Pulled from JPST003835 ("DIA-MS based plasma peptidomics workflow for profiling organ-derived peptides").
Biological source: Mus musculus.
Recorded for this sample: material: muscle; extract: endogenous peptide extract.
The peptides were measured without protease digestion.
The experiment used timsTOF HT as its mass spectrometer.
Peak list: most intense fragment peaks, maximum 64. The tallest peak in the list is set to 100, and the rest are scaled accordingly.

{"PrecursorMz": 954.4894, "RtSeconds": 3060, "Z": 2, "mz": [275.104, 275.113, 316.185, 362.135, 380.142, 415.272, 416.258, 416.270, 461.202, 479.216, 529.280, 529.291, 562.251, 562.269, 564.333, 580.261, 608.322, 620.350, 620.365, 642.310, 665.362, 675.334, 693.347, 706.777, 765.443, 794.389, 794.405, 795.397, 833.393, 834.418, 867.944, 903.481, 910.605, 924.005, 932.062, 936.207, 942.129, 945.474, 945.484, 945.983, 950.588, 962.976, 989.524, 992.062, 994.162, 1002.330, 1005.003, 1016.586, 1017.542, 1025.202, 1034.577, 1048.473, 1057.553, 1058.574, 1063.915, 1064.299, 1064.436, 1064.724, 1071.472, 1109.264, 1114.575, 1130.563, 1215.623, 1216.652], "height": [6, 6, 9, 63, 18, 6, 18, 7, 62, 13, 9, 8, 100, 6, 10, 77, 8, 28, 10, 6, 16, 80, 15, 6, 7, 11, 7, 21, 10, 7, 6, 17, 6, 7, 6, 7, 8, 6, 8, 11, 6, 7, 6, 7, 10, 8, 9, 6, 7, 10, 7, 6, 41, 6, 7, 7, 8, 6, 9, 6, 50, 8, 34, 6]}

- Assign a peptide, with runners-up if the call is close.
  [+42.0106]-SYSVTLTGPGPWGFRLQ (near certain, 99%)

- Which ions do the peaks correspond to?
  275.104 b2-H2O | 316.185 TLT internal | 362.135 b3-H2O | 380.142 b3 | 416.258 y3 | 461.202 b4-H2O | 479.216 b4 | 529.280 y9++ | 562.251 b5-H2O | 580.261 b5 | 608.322 y11++ | 620.350 y5 | 675.334 b6-H2O | 693.347 b6 | 794.389 b7 | 833.393 b8-H2O | 903.481 y7 | 945.484 prec-H2O++ | 945.983 prec-NH3++ | 1057.553 y9 | 1114.575 y10 | 1215.623 y11

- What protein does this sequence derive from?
  LIM domain-binding protein 3 (Ldb3, Q9JKS4), residues 2 to 18.

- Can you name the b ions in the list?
  b3, b4, b5, b6 and b7.

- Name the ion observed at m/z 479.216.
  At m/z 479.216: b4, corresponding to the first 4 residues (SYSV), charge 1+.